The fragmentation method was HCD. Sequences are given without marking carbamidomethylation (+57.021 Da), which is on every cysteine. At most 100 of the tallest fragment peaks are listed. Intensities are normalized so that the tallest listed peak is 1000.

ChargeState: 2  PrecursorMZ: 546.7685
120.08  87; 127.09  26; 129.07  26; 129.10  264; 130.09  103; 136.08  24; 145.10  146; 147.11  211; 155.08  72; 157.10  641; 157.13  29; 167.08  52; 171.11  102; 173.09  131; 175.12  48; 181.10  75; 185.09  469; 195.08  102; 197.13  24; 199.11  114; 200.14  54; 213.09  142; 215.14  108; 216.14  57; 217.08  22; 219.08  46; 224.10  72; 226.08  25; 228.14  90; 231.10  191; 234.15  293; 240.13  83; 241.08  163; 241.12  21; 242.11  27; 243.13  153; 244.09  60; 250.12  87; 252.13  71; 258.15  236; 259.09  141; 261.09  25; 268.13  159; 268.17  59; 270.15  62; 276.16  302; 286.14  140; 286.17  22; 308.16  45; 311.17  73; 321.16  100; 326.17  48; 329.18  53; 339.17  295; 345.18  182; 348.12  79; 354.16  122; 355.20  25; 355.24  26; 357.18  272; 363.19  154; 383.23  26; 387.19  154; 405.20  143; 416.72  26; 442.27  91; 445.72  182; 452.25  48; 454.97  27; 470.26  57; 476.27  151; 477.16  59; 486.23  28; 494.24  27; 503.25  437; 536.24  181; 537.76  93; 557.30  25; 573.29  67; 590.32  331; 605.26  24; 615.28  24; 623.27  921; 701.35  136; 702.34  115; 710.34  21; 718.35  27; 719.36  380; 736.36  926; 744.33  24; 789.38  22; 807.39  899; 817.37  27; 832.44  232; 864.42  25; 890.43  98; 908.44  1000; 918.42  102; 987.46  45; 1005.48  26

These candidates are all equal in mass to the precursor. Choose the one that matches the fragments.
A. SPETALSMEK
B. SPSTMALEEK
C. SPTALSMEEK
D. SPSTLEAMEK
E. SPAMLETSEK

Candidate C. Matches (b and y ions) = 7 for A, 8 for B, 14 for C, 7 for D and 8 for E.

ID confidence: very strong, 99%
Fragment annotation: y1-H2O at 129.10, y1-NH3 at 130.09, int(TA-CO) at 145.10, y1 at 147.11, int(TA-H2O) at 155.08, a2 at 157.10, b2-H2O at 167.08, int(PT-CO) at 171.11, int(TA) at 173.09, int(PT-H2O) at 181.10, b2 at 185.09, int(PT) at 199.11, int(SM) at 219.08, int(EE-CO) at 231.10, int(EE-H2O) at 241.08, int(PTA-H2O) at 252.13, a3 at 258.15, int(EE) at 259.09, int(ME) at 261.09, b3-H2O at 268.13, int(PTA) at 270.15, y2 at 276.16, b3 at 286.14, a4 at 329.18, b4-H2O at 339.17, int(SME) at 348.12, b4 at 357.18, int(PTAL) at 383.23, y3-H2O at 387.19, y3 at 405.20, a5 at 442.27, y8-H2O 2+ at 445.72, b5-H2O at 452.25, b5 at 470.26, int(SMEE) at 477.16, y9 2+ at 503.25, y4 at 536.24, precursor-H2O 2+ at 537.76, y5-H2O at 605.26, y5 at 623.27, y6-H2O at 718.35, y6 at 736.36, y7-H2O at 789.38, y7 at 807.39, b8 at 817.37, y8-H2O at 890.43, y8 at 908.44